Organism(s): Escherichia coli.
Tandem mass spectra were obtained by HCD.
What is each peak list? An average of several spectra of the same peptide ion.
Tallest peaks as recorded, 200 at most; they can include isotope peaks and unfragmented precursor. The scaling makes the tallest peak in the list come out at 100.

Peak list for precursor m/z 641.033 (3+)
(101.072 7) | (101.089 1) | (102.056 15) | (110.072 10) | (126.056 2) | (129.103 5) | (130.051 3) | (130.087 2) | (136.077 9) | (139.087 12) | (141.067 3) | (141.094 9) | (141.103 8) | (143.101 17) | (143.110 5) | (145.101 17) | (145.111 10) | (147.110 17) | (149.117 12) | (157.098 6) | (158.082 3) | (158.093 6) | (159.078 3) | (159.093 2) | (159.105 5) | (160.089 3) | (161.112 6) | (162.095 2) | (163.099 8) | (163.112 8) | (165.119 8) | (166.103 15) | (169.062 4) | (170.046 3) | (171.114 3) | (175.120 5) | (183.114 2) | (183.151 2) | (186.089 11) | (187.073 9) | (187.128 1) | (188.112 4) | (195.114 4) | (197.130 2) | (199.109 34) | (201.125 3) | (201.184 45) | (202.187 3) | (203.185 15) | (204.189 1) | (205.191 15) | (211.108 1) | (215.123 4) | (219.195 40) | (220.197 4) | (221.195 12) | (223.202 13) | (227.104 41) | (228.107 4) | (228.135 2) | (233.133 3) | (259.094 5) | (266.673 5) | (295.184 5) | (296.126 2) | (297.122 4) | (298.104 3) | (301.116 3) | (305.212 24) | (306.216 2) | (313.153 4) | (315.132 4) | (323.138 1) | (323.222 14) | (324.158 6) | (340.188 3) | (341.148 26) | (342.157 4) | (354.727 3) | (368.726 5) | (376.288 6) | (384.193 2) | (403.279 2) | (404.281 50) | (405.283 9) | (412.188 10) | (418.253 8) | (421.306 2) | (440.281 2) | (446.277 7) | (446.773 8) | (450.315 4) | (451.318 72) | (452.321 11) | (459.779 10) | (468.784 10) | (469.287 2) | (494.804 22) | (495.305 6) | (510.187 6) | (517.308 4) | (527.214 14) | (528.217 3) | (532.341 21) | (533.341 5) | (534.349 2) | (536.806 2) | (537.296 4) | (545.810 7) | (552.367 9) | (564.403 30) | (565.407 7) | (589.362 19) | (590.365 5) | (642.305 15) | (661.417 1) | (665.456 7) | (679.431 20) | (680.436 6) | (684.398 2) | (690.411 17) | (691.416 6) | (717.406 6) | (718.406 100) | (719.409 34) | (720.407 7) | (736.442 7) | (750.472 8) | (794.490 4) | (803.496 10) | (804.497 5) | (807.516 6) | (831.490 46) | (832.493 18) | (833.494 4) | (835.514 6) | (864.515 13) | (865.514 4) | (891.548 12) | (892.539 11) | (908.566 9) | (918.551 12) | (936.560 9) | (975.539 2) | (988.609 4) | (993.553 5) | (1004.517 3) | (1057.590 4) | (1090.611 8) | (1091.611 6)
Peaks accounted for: [(718.406, "b4"), (451.318, "y1"), (404.281, "b1"), (831.490, "b5"), (719.409, "b4 iso1"), (564.403, "y2"), (341.148, "int PEN"), (305.212, "intact tag"), (532.341, "b2"), (679.431, "y3"), (589.362, "b3"), (832.493, "b5 iso1"), (690.411, "a4"), (102.056, "E immonium"), (527.214, "int PENAD"), (864.515, "y5"), (452.321, "y1 iso1"), (803.496, "a5"), (412.188, "int PENA"), (405.283, "b1 iso1"), (1090.611, "y7"), (750.472, "y4"), (545.810, "y7^2"), (720.407, "b4 iso2"), (101.072, "Q immonium"), (565.407, "y2 iso1"), (680.436, "y3 iso1"), (376.288, "a1"), (1091.611, "y7 iso1"), (691.416, "a4 iso1"), (533.341, "b2 iso1"), (804.497, "a5 iso1"), (590.365, "b3 iso1"), (993.553, "y6"), (537.296, "y7-NH3^2"), (833.494, "b5 iso2"), (342.157, "int PEN iso1"), (315.132, "int QGE"), (865.514, "y5 iso1"), (1057.590, "b7"), (297.122, "int QGE-H2O"), (528.217, "int PENAD iso1"), (301.116, "int NAD"), (340.188, "int EIP"), (536.806, "y7-H2O^2"), (306.216, "intact tag iso1"), (534.349, "b2 iso2"), (975.539, "y6-H2O"), (323.138, "int PEN-H2O"), (661.417, "y3-H2O")]
Best hit: [+304.2054]-VQGEIPENADLK[+304.2054] - confident
Chemical formula: C70[13C]14H141N21[15N]2O27 | Species: Escherichia coli | Residues whose order the peaks leave open: none